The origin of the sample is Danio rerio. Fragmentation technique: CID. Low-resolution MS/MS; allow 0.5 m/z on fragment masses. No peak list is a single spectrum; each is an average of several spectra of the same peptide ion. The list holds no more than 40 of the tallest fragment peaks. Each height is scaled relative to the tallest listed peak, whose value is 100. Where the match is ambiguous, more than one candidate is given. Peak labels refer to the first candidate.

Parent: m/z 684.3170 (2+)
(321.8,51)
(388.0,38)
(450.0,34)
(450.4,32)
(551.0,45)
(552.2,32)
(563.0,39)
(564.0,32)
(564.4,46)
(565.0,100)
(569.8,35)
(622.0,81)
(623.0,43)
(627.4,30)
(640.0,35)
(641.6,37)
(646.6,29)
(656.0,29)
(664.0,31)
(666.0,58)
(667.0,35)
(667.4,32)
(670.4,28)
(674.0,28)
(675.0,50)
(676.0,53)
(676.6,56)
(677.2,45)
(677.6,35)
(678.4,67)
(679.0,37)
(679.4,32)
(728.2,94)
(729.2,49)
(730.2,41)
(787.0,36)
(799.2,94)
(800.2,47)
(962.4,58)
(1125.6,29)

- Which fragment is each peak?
  321.8 y2 +FR; 450.0 y4 +GA; 565.0 y5 +D; 728.2 y6 +Y; 799.2 y7 +A; 962.4 y8 +Y; 1125.6 y9 +Y; 640.0 b5; 388.0 b3-H2O; 675.0 prec-H2O²⁺; 729.2 y6 M+1; 800.2 y7 M+1

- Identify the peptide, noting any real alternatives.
  ELYYAYDGAFR 0.99

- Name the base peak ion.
  For m/z 565.0, the assignment is y5: the last 5 residues (DGAFR), charge 1+.